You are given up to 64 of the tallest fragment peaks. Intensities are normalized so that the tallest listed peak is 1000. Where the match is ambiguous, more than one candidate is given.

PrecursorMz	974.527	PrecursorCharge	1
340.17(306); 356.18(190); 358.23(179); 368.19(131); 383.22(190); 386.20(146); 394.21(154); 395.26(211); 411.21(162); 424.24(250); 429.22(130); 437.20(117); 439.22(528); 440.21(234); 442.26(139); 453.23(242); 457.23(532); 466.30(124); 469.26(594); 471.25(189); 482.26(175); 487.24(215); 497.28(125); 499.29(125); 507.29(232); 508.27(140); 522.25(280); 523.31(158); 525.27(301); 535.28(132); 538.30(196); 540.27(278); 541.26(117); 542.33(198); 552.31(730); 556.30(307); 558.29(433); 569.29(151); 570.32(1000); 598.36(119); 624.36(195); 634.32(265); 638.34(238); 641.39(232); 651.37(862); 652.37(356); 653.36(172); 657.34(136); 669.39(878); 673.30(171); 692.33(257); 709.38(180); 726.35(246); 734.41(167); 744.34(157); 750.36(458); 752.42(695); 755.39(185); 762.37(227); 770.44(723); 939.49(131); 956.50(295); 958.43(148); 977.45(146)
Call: IVAGQTVTW
Posterior probability: 99%
Runners-up: n/a
PTMs: none
Bonds covered: 5 of 8
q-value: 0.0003
Source protein: Transmembrane channel-like protein 8 (TMC8, Q8IU68)
Position in protein: 478-486
Taxon: Homo sapiens
Precursor neutral mass: 973.520 Da
Marked peaks:
| m/z | ion |
|---|---|
| 356.18 | int VAGQ |
| 386.20 | int GQTV |
| 542.33 | a6 |
| 552.31 | b6-H2O |
| 570.32 | b6 |
| 634.32 | y5 |
| 641.39 | a7 |
| 651.37 | b7-H2O |
| 652.37 | b7-NH3 |
| 653.36 | b7-NH3+i |
| 669.39 | b7 |
| 752.42 | b8-H2O |
| 762.37 | y7 |
| 770.44 | b8 |
| 956.50 | parent-H2O |

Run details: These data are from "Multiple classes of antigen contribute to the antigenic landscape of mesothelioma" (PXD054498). Source organism: Homo sapiens. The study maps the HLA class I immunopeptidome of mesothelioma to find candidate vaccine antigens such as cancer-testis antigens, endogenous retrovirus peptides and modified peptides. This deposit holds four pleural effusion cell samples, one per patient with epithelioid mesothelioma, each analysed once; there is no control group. Recorded for this sample: material: pleural effusion cells; clinical group: epithelioid malignant pleural mesothelioma; extract: HLA class I peptides (W6/32 immunoprecipitation). Proteolytic digestion was not part of the sample preparation. MS/MS acquired on Bruker Daltonics timsTOF series.